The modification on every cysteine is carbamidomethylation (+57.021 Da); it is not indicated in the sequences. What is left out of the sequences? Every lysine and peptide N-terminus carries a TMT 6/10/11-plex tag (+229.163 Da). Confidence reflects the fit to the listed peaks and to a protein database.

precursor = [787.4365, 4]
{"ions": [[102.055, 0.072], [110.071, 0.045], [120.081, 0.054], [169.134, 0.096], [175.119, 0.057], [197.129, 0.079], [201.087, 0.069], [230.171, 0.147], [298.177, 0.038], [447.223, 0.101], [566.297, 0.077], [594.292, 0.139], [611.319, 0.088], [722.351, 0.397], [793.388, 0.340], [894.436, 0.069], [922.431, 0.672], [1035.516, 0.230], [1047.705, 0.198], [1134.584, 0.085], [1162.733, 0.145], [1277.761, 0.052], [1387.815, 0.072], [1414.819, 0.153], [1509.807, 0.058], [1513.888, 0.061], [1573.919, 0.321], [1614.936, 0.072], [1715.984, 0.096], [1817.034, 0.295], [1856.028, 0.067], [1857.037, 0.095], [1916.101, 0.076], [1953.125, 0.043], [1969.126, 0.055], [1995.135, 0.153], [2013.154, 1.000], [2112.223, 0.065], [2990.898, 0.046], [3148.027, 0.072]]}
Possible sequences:
1) GCFQAEIVPVTTTVHDDKGTKR (0.99)
PTMs: only the fixed ones
Formula: C129[13C]12H231N34[15N]3O41S
Precursor mass error: +0.2 ppm
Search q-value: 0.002
From protein: 3-ketoacyl-CoA thiolase, peroxisomal (ACAA1, P09110)
Organism: Homo sapiens
Peak annotations: 175.119 -> y1 | 1047.705 -> y5 | 1162.733 -> y6 | 1277.761 -> y7 | 1414.819 -> y8 | 1513.888 -> y9 | 1614.936 -> y10 | 1715.984 -> y11 | 1817.034 -> y12 | 1916.101 -> y13 | 2013.154 -> y14 | 2112.223 -> y15 | 447.223 -> b2 | 594.292 -> b3 | 722.351 -> b4 | 793.388 -> b5 | 922.431 -> b6 | 1035.516 -> b7 | 1134.584 -> b8 | 1995.135 -> y14-H2O | 566.297 -> a3 | 894.436 -> a6 | 169.134 -> VP-CO internal | 197.129 -> VP internal | 201.087 -> AE internal | 298.177 -> PVT internal | 102.055 -> immonium E | 110.071 -> immonium H | 120.081 -> immonium F | 230.171 -> whole tag

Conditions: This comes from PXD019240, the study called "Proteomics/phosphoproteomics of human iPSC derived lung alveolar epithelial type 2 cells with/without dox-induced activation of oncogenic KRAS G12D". Sample source (organism): Homo sapiens. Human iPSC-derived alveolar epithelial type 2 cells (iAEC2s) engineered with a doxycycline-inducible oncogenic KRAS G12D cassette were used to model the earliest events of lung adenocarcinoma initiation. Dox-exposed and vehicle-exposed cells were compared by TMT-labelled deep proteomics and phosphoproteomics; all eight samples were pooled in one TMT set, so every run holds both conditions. Recorded for this sample: strain: iPSC line with NKX2-1 GFP and SFTPC tdTomato reporters; material: iPSC-derived alveolar epithelial type 2 cells; genotype: doxycycline-inducible KRAS G12D in AAVS1; extract: whole proteome; tmt mix: doxycycline vs vehicle. Peptides were generated by digestion with trypsin. MS/MS acquired on Q Exactive HF-X. Multiply charged fragments may be listed at their singly charged m/z, since the data were charge-deconvoluted.